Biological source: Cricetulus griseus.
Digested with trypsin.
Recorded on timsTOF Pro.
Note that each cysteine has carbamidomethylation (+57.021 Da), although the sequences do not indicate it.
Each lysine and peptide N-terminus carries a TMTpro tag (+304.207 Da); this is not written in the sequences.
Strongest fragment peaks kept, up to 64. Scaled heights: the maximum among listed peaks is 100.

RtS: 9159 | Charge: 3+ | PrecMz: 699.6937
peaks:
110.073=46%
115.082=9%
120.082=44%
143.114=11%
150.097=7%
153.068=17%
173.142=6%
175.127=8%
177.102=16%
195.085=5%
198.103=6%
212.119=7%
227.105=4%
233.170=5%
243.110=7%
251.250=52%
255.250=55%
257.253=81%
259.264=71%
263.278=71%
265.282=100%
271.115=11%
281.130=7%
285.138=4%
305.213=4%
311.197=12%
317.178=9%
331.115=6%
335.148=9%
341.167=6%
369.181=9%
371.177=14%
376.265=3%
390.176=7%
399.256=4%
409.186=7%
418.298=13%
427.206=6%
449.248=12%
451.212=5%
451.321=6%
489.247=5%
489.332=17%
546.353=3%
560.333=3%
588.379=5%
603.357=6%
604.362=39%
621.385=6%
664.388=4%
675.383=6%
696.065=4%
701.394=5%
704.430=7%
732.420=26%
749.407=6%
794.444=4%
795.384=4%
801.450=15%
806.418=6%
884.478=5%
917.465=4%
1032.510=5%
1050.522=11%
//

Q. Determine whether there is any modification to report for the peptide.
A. No, none.

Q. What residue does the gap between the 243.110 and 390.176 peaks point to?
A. Gap 147.066: phenylalanine (F), residue mass 147.068.

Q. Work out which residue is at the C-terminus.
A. Serine, symbol S.

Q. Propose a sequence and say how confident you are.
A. LADQCTGLQGFLVFHS (very strong, 99%)

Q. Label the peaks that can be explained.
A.
  110.073 imm. H
  120.082 imm. F
  604.362 b3
  732.420 b4
  489.332 b2
  418.298 b1
  1050.522 b7
  390.176 y3
  243.110 y2
  704.430 a4
  806.418 y7
  749.407 y6
  489.247 y4
  1032.510 b7-H2O
  305.213 tag ion

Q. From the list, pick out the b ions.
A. b1, b2, b3, b4 and b7.

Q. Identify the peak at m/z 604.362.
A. That peak, m/z 604.362, is b3: the first 3 residues (LAD), charge 1+.

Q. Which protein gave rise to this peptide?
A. Tubulin alpha-1A chain (TUBA1A, P68362), residues 125 to 140; it is shared, with other genes numbering 11.